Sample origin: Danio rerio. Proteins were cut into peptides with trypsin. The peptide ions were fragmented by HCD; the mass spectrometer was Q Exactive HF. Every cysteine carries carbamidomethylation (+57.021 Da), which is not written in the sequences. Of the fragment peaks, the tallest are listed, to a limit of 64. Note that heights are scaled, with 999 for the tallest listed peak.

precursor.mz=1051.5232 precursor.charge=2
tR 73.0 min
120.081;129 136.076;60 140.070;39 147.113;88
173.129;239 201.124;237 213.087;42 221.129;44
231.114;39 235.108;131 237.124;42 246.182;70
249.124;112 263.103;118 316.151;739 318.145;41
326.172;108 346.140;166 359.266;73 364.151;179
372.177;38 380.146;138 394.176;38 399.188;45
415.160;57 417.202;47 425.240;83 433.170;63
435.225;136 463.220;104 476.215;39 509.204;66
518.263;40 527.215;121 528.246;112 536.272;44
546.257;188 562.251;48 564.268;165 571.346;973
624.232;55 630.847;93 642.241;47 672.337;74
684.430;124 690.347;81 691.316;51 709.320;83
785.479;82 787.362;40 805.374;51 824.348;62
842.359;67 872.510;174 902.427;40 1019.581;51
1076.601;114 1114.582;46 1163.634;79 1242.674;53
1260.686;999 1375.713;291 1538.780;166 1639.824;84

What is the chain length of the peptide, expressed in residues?
Its length is 19 residues.

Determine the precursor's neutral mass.
Computed: 2101.032 Da. Method: (m/z − 1.00728) × 2.

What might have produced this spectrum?
SLDFTYDPSGFSTLPDLVK (99%)

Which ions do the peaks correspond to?
120.081 imm. F; 136.076 imm. Y; 147.113 y1; 173.129 a2; 201.124 b2; 213.087 DP internal; 221.129 FT-CO internal; 231.114 FT-H2O internal; 235.108 FS internal; 246.182 y2; 249.124 FT internal; 263.103 DF internal; 316.151 b3; 326.172 LPD internal; 346.140 DFT-H2O internal; 359.266 y3; 364.151 DFT internal; 380.146 TYD internal; 425.240 PDLV internal; 435.225 a4; 463.220 b4; 476.215 PSGFS internal; 527.215 DFTY internal; 536.272 a5; 546.257 b5-H2O; 564.268 b5; 571.346 y5; 630.847 y12^2; 684.430 y6; 709.320 b6-H2O; 785.479 y7; 824.348 b7-H2O; 842.359 b7; 872.510 y8; 1019.581 y9; 1076.601 y10; 1163.634 y11; 1242.674 y12-H2O; 1260.686 y12; 1375.713 y13; 1538.780 y14; 1639.824 y15

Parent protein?
Lysosomal alpha-glucosidase isoform X1 (gaa2, A0A8M3AXU8), residues 443 to 461.

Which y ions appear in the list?
y1, y2, y3, y5, y6, y7, y8, y9, y10, y11, y12, y13, y14 and y15.

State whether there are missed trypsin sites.
No missed sites.

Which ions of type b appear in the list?
b2, b3, b4, b5 and b7.